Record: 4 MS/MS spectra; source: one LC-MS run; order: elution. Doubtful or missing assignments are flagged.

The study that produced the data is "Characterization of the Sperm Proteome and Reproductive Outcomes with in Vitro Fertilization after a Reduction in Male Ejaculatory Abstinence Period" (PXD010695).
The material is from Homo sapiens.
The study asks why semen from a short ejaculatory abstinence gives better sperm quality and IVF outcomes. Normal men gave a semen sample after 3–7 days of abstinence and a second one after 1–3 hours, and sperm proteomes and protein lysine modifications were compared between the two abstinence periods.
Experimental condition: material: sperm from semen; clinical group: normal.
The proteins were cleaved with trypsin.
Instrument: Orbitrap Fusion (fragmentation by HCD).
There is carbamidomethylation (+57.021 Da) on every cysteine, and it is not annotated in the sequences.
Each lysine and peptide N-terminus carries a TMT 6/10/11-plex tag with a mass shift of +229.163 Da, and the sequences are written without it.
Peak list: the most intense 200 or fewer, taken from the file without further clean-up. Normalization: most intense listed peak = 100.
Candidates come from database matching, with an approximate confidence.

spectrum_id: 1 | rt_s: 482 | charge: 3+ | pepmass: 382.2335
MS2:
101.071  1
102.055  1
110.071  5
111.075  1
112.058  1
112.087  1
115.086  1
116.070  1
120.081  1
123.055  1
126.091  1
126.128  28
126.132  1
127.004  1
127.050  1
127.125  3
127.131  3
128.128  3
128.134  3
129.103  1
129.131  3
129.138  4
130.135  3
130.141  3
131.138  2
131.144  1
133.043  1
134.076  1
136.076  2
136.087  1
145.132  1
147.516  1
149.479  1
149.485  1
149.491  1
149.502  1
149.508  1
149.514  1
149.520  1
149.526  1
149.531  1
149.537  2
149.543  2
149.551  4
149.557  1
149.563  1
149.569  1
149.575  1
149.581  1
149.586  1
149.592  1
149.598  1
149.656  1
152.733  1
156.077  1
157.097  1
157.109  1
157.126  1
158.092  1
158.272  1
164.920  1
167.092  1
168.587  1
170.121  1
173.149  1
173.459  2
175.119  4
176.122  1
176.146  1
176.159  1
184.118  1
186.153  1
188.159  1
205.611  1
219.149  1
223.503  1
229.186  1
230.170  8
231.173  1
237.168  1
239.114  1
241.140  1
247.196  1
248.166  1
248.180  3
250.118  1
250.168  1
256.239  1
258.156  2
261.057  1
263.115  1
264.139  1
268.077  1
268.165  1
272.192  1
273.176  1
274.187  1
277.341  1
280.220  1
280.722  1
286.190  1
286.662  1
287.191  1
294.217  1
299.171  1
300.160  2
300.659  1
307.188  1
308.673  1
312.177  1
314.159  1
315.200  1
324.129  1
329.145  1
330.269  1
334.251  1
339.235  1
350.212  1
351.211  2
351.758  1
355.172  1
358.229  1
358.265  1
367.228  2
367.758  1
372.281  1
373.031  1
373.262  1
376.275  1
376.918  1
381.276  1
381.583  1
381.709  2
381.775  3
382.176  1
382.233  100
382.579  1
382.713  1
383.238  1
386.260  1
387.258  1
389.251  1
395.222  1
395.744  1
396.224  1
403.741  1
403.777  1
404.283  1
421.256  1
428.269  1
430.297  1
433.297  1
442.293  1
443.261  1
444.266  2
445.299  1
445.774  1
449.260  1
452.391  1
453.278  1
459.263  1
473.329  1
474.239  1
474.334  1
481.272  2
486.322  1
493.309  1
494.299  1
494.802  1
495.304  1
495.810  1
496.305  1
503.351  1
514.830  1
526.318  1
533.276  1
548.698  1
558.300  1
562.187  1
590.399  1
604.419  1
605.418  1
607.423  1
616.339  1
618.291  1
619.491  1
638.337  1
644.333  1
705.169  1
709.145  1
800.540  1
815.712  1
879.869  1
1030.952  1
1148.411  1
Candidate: none found

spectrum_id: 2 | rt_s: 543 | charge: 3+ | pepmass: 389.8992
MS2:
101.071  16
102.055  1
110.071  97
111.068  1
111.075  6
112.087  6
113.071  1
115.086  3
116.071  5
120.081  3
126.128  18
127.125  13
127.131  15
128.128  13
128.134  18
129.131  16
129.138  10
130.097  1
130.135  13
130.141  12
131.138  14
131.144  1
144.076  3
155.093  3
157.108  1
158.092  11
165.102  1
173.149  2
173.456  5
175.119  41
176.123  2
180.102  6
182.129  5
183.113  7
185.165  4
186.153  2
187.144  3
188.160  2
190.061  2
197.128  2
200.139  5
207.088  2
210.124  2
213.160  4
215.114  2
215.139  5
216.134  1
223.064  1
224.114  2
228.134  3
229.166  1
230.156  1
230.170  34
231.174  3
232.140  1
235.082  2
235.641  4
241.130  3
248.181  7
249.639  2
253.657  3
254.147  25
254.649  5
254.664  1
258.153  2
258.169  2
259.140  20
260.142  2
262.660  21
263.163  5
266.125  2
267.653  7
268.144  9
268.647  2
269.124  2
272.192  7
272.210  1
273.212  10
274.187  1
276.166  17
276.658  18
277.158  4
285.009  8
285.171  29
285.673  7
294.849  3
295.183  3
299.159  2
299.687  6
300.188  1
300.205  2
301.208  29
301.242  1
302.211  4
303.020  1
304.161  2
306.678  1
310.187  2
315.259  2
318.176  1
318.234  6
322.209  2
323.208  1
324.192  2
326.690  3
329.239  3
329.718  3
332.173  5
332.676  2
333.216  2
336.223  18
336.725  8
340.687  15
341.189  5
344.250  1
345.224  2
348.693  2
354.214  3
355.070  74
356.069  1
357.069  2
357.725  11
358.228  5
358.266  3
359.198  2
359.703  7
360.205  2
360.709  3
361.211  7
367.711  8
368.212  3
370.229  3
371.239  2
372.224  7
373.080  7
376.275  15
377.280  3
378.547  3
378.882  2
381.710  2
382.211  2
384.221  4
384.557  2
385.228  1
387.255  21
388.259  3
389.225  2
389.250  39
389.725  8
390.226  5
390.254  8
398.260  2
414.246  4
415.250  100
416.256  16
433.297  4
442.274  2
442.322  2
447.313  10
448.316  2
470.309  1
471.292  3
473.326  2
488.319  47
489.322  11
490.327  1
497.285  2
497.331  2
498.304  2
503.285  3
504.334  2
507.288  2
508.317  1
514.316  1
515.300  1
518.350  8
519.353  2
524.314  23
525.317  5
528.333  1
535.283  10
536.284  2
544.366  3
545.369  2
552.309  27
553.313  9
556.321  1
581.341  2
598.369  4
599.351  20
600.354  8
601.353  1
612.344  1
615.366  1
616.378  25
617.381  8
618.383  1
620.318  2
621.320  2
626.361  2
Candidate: ANHQVLTR
Estimated confidence: 80%
Assigned peaks: 101.071: imm Q | 110.071: imm H | 111.075: imm H isotope | 112.087: imm R-NH3 | 126.128: tag reporter | 127.125: tag reporter | 127.131: tag reporter | 128.128: tag reporter | 128.134: tag reporter | 129.131: tag reporter | 129.138: tag reporter | 130.135: tag reporter | 130.141: tag reporter | 131.138: tag reporter | 131.144: tag reporter | 157.108: y1-H2O+ | 158.092: y1-NH3+ | 175.119: y1+ | 176.123: y1+ isotope | 185.165: int. VL-CO | 187.144: int. LT-CO | 197.128: int. LT-H2O | 200.139: int. QV-CO | 213.160: int. VL | 215.139: int. LT | 228.134: int. QV | 230.170: intact tag | 231.174: intact tag isotope | 258.153: y2-H2O+ | 259.140: y2-NH3+ | 260.142: y2-NH3+ isotope | 266.125: int. HQ | 267.653: b3-H2O++ | 268.144: b3-NH3++ | 268.647: b3-NH3++ isotope | 273.212: a1+ | 276.166: y2+ | 276.658: b3++ | 277.158: b3++ isotope | 299.687: y5-H2O++ | 300.188: y5-H2O++ isotope | 301.208: b1+ | 302.211: b1+ isotope | 332.173: b4-NH3++ | 332.676: b4-NH3++ isotope | 340.687: b4++ | 341.189: b4++ isotope | 371.239: y3-H2O+ | 372.224: y3-NH3+ | 381.710: b5-NH3++ | 384.221: precursor-NH3+++ | 384.557: precursor-NH3+++ isotope | 387.255: a2+ | 388.259: a2+ isotope | 415.250: b2+ | 416.256: b2+ isotope | 470.309: y4-H2O+ | 471.292: y4-NH3+ | 488.319: y4+ | 489.322: y4+ isotope | 490.327: y4+ 2nd isotope | 497.285: b7++ | 524.314: a3+ | 525.317: a3+ isotope | 535.283: b3-NH3+ | 536.284: b3-NH3+ isotope | 552.309: b3+ | 553.313: b3+ isotope | 598.369: y5-H2O+ | 599.351: y5-NH3+ | 600.354: y5-NH3+ isotope | 601.353: y5-NH3+ 2nd isotope | 616.378: y5+ | 617.381: y5+ isotope | 618.383: y5+ 2nd isotope

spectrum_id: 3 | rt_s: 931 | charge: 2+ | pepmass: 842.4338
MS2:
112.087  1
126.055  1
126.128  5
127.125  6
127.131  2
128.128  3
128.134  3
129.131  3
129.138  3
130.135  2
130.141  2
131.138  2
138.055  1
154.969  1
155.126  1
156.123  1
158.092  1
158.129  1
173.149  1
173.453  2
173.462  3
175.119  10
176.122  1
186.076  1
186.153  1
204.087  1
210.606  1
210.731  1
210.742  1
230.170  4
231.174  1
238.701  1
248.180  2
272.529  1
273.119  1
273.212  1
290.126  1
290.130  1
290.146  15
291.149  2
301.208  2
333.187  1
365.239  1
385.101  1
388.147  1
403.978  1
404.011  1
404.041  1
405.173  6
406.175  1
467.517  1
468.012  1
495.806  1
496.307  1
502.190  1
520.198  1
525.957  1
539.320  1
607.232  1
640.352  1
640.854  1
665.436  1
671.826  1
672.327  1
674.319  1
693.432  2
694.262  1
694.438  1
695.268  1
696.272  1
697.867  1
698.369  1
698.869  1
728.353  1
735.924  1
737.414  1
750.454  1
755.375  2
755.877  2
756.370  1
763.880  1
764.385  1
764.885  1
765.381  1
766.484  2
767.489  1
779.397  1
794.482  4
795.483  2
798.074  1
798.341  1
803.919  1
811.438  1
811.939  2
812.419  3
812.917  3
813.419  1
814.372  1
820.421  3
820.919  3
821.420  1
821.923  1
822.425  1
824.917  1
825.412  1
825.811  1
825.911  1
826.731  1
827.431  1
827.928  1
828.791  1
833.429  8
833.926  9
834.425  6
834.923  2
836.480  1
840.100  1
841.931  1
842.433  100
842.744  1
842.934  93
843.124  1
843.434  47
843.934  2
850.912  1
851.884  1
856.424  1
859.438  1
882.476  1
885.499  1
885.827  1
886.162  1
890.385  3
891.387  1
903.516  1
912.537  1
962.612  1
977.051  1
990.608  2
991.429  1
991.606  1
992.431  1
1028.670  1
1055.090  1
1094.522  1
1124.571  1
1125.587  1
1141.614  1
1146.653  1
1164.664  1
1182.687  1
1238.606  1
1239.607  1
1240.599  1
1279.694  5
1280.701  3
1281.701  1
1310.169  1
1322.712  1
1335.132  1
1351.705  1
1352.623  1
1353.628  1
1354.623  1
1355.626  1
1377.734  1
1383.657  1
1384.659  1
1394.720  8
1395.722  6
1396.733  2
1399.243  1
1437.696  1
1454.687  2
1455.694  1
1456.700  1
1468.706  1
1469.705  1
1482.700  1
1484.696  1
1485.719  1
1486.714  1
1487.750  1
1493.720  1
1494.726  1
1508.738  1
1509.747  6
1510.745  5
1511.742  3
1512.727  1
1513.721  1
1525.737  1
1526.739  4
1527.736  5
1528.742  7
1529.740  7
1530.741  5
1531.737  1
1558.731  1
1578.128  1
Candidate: unidentified

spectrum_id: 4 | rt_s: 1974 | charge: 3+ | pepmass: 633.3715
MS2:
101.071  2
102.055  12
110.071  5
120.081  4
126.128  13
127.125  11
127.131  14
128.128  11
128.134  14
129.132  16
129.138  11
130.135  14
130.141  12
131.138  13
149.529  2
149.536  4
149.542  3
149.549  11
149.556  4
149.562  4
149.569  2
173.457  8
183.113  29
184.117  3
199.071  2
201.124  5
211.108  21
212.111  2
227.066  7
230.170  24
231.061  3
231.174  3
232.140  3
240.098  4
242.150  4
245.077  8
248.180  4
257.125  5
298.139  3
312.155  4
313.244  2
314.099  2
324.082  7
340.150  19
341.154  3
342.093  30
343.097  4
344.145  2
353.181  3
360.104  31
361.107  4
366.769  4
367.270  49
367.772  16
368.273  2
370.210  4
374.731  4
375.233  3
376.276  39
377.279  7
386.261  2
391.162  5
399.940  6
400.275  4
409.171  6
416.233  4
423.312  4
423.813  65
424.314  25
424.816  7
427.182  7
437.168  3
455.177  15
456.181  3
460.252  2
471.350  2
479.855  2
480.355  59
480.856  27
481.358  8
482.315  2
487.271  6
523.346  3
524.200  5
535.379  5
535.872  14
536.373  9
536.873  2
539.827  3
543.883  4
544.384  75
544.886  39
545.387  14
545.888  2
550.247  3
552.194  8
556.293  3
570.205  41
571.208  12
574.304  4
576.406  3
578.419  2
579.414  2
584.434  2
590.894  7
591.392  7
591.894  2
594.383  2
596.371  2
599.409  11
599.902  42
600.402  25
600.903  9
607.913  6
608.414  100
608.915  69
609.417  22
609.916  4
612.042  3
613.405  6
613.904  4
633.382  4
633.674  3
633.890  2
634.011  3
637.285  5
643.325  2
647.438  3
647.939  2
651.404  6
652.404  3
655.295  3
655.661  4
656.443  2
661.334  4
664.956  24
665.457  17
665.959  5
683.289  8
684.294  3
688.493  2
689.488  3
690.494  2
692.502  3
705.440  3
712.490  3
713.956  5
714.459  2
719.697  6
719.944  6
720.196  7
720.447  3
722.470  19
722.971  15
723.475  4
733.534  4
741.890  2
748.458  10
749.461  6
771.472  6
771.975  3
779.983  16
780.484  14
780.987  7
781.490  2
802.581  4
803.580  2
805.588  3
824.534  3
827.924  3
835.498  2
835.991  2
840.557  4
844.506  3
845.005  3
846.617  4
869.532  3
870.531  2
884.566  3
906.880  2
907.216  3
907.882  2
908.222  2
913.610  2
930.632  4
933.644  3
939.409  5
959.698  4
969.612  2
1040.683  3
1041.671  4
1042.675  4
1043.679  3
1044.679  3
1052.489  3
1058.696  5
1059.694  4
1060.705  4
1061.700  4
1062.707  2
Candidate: no peptide assigned